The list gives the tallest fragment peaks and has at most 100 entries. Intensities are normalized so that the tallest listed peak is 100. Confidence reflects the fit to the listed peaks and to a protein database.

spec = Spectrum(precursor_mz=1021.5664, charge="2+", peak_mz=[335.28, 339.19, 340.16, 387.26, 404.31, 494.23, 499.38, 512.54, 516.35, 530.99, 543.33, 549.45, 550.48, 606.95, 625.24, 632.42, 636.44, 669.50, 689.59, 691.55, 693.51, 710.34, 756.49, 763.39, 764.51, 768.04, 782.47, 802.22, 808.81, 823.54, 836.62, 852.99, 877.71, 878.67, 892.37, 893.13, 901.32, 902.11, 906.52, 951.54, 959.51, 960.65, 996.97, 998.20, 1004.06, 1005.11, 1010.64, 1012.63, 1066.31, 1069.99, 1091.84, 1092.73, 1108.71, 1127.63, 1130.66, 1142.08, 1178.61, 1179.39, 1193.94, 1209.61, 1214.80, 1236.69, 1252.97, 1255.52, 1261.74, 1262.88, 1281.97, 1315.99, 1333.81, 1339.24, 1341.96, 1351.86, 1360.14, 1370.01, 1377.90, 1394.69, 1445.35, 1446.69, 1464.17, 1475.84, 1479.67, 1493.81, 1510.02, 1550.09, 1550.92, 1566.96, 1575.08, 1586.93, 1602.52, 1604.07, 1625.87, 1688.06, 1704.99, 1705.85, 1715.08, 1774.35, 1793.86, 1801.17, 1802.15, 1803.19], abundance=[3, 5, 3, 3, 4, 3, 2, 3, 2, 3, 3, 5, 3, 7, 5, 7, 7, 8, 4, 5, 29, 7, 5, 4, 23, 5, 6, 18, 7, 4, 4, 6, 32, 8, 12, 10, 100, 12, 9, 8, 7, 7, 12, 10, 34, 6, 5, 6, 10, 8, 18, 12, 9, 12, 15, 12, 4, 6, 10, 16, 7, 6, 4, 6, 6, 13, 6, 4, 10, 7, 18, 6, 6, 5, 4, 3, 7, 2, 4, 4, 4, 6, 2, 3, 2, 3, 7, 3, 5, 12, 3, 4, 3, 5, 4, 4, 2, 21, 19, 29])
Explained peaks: 549.45 y5+, 636.44 y6+, 693.51 y7+, 764.51 b7-NH3+ or y8+, 802.22 y16++, 877.71 y9+, 878.67 y9+ iso1, 892.37 y18-H2O++, 901.32 y18++, 951.54 b9+, 1091.84 y11+, 1092.73 y11+ iso1, 1475.84 b15-H2O+, 1493.81 b15+, 1801.17 y18+, 1802.15 y18+ iso1
Match: QIPTPEDAVTILAGSPLSPK[Label:13C(6)15N(2)] (firm)
Modified residues: a heavy SILAC label on K20
Precursor mass error: -0.2 ppm
Cleavages seen: 7 of 19
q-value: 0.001
Source protein: Nascent polypeptide-associated complex subunit alpha, muscle-specific form (Naca, P70670)
Residues: 1160-1179
Neutral mass: 2041.118 Da
Order not shown by the fragments: Q1-I2, P3-T4, P5-V9, T10-I11, L12-A13, P16-K20

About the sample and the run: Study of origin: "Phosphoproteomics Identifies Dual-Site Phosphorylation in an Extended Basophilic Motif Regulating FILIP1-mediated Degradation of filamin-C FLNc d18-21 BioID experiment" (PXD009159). The analysed material came from Mus musculus. Sample conditions: strain: C2; material: myotubes; treatment: electrical pulse stimulation 4 h; time: differentiation day 4; extract: streptavidin pull-down of biotinylated proteins; mixed conditions: BirA* control, BirA*-FLNc d18-21 with biotin, BirA*-FLNc d18-21 without biotin. Protease for the digest: trypsin. For these measurements the instrument was LTQ Orbitrap Elite. Fragment m/z values are accurate only to about 0.5.